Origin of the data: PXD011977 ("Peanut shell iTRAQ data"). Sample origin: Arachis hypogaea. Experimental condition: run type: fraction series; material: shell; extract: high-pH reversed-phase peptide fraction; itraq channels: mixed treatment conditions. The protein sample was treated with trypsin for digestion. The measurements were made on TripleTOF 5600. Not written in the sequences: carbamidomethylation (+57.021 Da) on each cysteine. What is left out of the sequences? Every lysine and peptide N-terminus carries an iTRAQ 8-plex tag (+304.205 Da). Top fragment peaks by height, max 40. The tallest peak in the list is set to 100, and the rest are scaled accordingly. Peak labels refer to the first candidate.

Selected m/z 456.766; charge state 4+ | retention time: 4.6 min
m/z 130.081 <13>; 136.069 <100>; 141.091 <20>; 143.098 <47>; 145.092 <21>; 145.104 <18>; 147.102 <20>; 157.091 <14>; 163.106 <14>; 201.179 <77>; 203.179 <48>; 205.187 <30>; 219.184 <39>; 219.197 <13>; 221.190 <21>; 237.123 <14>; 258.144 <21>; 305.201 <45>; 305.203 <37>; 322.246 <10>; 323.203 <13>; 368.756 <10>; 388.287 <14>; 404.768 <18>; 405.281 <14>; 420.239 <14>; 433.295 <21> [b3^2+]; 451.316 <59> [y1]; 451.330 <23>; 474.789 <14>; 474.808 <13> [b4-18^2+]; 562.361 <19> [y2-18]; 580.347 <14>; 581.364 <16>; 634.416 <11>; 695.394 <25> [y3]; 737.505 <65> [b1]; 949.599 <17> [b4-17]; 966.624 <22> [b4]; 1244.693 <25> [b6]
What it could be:
- KAGTYDEK [confident, 98%]
Modifications: only the fixed ones
Elemental formula: C60[13C]21H134N19[15N]3O24
Intensity explained: 25%
Backbone bonds with an ion: 6 of 7
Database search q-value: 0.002
Residues whose order the peaks leave open: A2-G3